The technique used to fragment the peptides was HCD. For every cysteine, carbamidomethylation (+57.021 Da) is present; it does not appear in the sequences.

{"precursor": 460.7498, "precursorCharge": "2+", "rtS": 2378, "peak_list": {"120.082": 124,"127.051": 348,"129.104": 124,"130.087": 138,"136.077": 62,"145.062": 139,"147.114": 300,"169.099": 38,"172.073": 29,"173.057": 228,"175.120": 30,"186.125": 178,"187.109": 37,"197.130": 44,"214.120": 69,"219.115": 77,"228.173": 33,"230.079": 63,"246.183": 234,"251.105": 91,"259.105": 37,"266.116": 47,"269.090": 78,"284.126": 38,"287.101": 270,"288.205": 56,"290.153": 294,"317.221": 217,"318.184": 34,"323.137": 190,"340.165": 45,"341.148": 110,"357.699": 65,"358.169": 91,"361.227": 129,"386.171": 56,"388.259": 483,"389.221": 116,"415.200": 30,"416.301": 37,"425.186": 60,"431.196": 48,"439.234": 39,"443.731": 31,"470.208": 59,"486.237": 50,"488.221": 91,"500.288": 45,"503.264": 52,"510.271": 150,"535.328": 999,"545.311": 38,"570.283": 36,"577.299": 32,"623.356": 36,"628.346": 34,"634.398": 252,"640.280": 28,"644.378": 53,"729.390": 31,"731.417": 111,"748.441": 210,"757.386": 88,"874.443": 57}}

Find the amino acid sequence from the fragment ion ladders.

From precursor m/z 460.7498 and charge 2+, the neutral mass comes to 919.485 Da.

y ladder (C-terminus first), start = water + proton (19.018):
y1 147.114: +128.096 = K
y2 246.183: +99.069 = V
y3 317.221: +71.038 = A
y4 388.259: +71.038 = A
y5 535.328: +147.069 = F
y6 634.398: +99.070 = V
y7 748.441: +114.043 = N
Delta (MH+ - last y): 172.05 = perhaps D + G (order unknown)

b-ion ladder, read starting at the N-terminus, from a single proton (1.007):
b2 173.057: +172.050 = perhaps D + G (order unknown)
b3 287.101: +114.044 = N
b4 386.171: +99.070 = V

The steps fix <gap 172.050>NVFAAVK, where a mass stands for residues that they leave open.

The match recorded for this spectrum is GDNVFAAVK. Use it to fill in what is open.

- GD: calculated 172.048, observed 172.050
Calculated mass 919.476 Da; observed 919.485 Da.

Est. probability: 99%
Identified fragments: 147.114 y1; 246.183 y2; 317.221 y3; 388.259 y4; 535.328 y5; 634.398 y6; 748.441 y7; 173.057 b2; 287.101 b3; 386.171 b4; 129.104 y1-H2O; 130.087 y1-NH3; 228.173 y2-H2O; 731.417 y7-NH3; 269.090 b3-H2O; 145.062 a2; 259.105 a3; 186.125 int NV-CO; 214.120 int NV; 219.115 int FA; 230.079 int DN; 290.153 int FAA; 318.184 int VFA; 389.221 int VFAA; 120.082 imm F